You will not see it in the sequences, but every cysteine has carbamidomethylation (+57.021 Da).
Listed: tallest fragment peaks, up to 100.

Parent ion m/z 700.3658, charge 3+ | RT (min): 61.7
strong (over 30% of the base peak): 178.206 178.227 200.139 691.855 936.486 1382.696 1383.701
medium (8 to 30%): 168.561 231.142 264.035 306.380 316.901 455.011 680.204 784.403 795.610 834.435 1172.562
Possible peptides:
* NLGFTAIPLHGQMSQSK[GG]R, probability 60%
Ion assignments: 1172.56 [y9] | 1382.70 [y11] | 691.86 [y11^2] | 834.44 [y14^2] | 936.49 [y16^2] | 200.14 [a2] | 1383.70 [y11 iso1]

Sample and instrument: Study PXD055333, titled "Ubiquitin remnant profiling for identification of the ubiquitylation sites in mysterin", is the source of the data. In terms of species, the sample is from Homo sapiens. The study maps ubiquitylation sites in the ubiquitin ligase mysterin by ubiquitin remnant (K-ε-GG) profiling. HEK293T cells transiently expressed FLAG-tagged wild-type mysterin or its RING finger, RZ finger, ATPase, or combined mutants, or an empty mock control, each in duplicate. The sample: strain: HEK293T; material: cells; extract: K-ε-GG ubiquitin remnant peptide enrichment. Proteins were proteolysed with trypsin. Precursors were fragmented using HCD; instrument: Orbitrap Fusion Lumos.